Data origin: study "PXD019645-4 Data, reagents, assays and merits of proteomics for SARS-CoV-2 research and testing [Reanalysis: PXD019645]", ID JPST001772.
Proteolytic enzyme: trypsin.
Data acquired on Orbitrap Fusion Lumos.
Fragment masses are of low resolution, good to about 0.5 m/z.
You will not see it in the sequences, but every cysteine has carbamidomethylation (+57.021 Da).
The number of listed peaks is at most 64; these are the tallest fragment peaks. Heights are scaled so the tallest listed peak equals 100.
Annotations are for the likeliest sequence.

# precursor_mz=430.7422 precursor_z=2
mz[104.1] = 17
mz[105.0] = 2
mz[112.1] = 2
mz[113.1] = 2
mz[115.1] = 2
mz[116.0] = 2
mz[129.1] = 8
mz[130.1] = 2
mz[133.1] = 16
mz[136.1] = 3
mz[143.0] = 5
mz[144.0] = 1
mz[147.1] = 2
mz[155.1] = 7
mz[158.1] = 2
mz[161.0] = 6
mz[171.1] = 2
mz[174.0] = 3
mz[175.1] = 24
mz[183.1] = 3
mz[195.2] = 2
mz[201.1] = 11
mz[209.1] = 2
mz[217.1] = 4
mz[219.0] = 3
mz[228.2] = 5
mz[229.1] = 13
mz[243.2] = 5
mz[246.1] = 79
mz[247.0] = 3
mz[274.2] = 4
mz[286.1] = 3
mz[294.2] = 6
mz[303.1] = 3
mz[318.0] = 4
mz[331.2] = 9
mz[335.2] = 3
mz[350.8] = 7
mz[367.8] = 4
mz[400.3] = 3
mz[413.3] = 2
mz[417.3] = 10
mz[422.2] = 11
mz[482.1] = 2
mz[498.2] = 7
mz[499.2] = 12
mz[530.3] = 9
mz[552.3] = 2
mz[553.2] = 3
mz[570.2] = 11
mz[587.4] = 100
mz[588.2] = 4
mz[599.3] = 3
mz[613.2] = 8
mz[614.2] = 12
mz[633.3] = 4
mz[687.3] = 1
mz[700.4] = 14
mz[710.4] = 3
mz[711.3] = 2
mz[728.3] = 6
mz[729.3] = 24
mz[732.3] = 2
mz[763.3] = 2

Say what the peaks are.
133.1	a(1)
158.1	y(1)-NH3
175.1	y(1)
246.1	a(2)
274.2	b(2)
294.2	y(5)++
331.2	b(3)
400.3	y(3)-NH3
417.3	y(3)
530.3	y(4)
587.4	y(5)
700.4	y(6)

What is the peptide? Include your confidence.
* CLGLNKR - secure, 99%